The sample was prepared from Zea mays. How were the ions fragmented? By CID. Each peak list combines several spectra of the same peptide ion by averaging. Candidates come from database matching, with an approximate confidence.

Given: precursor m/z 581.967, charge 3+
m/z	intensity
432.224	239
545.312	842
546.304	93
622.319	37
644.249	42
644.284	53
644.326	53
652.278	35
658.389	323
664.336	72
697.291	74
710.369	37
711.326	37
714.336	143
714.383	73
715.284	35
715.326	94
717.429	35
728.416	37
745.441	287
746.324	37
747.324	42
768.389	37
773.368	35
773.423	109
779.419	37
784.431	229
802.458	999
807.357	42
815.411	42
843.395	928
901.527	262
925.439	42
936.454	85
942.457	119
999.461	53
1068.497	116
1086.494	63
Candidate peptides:
1) KAAQADEEVGSLLQER (prob. 0.90)
Formula: C72H122N22O28 | Theoretical neutral mass: 1742.8799 Da | Matched intensity: 82% | Backbone bonds with an ion: 7 of 15 | Order not shown by the fragments: K1-E7, Q14-R16
Assigned peaks:
y3+ +QER 432.224
y4+ +L 545.312
y5+ +L 658.389
y6+ +S 745.441
y7+ +G 802.458
y8+ +V 901.527
b7+ 714.336
b8+ +E 843.395
b9+ +V 942.457
b10+ +G 999.461
b11+ +S 1086.494
y6-NH3+ 728.416
y7-H2O+ 784.431
y12-H2O++ 664.336
b7-NH3+ 697.291
b9-NH3+ 925.439
b11-H2O+ 1068.497